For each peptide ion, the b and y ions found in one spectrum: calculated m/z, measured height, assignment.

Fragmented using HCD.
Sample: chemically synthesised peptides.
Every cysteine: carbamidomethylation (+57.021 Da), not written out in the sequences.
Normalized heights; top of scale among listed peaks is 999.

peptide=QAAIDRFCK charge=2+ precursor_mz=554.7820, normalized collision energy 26
147.113 210 y1
200.103 380 b2
271.140 260 b3
305.660 60 y4 2+
307.143 190 y2
384.224 50 b4
419.716 80 y6 2+
454.212 60 y3
455.234 290 y7 2+
481.729 410 b8 2+
490.753 180 y8 2+
499.251 60 b5
610.313 420 y4
655.352 20 b6
725.340 519 y5
802.421 80 b7
838.424 410 y6
909.461 999 y7
962.451 120 b8
980.498 240 y8

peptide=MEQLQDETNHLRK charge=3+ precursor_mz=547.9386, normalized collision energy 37
147.113 120 y1
261.090 539 b2
277.182 60 y4 2+
303.214 330 y2
334.204 40 y5 2+
384.727 120 y6 2+
389.149 250 b3
416.298 460 y3
449.249 190 y7 2+
502.233 40 b4
506.762 320 y8 2+
553.357 420 y4
570.791 270 y9 2+
627.333 340 y10 2+
667.400 360 y5
755.884 80 y12 2+
768.448 559 y6
897.490 410 y7
1012.517 999 y8
1140.576 460 y9
1253.660 200 y10

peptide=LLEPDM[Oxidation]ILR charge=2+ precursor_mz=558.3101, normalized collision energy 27
175.119 80 y1
227.175 579 b2
288.203 60 y2
332.178 30 y5 2+
356.218 160 b3
380.705 320 y6 2+
401.287 40 y3
445.226 50 y7 2+
548.323 40 y4
663.349 40 y5
760.402 999 y6
889.445 500 y7
1002.529 50 y8

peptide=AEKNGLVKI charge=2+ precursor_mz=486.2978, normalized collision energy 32
132.102 230 y1
201.087 300 b2
260.197 999 y2
329.182 60 b3
359.265 150 y3
386.258 250 y7 2+
420.751 40 b8 2+
443.225 130 b4
450.779 90 y8 2+
500.246 80 b5
529.371 150 y5
613.330 350 b6
643.414 370 y6
712.399 509 b7
771.509 480 y7
840.494 50 b8
900.551 80 y8

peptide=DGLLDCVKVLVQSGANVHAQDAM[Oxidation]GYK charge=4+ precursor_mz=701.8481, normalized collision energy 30
147.113 190 y1
173.056 120 b2
286.140 999 b3
310.176 40 y2
367.198 80 y3
399.224 170 b4
451.226 100 b8 2+
500.760 70 b9 2+
514.251 90 b5
518.729 180 y9 2+
557.302 30 b10 2+
568.264 90 y10 2+
585.270 220 y5
602.293 130 y17 3+
606.836 30 b11 2+
625.285 110 y11 2+
660.804 80 y12 2+
678.014 150 y19 3+
689.314 420 y13 2+
700.297 80 y6
714.382 30 b13 2+
732.830 869 y14 2+
764.386 250 b22 3+
773.350 170 b7
796.860 450 y15 2+
802.723 629 y22 3+
828.356 130 y7
840.418 639 y23 3+
846.394 420 y16 2+
899.393 260 y8
901.445 220 b8
902.936 250 y17 2+
952.470 180 y18 2+
953.496 110 b18 2+
1000.513 529 b9
1016.518 90 y19 2+
1036.452 340 y9
1113.597 290 b10
1212.666 80 b11

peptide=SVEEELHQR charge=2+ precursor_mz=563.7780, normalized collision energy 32
175.119 140 y1
187.108 609 b2
277.164 30 y4 2+
303.178 290 y2
316.150 150 b3
341.685 30 y5 2+
406.206 90 y6 2+
440.236 430 y3
445.193 60 b4
470.728 460 y7 2+
520.262 140 y8 2+
553.320 360 y4
574.235 60 b5
682.363 360 y5
687.320 20 b6
811.406 460 y6
824.378 40 b7
940.448 999 y7
952.437 20 b8

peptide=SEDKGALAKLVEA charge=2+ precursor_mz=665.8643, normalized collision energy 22
217.082 70 b2
219.098 210 y2
318.166 130 y3
332.109 70 b3
431.250 80 y4
450.743 20 b9 2+
460.204 80 b4
500.314 140 y10 2+
507.285 180 b10 2+
517.225 40 b5
556.819 859 b11 2+
557.827 430 y11 2+
559.345 90 y5
588.262 130 b6
621.340 999 b12 2+
622.348 20 y12 2+
701.346 170 b7
743.466 90 y7
772.384 220 b8
814.503 40 y8
871.525 200 y9
900.479 100 b9
1013.563 100 b10
1112.631 200 b11
1114.647 20 y11

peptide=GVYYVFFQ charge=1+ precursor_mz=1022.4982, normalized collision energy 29
147.076 529 y1
294.145 340 y2
320.160 649 b3
441.213 330 y3
483.224 999 b4
540.282 260 y4
582.292 809 b5
703.345 100 y5
729.361 619 b6
876.429 310 b7

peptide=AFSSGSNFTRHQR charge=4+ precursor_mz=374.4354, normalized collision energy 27
175.119 90 y1
219.113 100 b2
282.156 20 y6 3+
303.178 20 y2
349.196 150 y5 2+
397.199 30 y10 3+
422.730 190 y6 2+
440.236 60 y3
475.232 30 y12 3+
479.752 180 y7 2+
523.268 200 y8 2+
551.779 999 y9 2+
595.295 609 y10 2+
638.811 200 y11 2+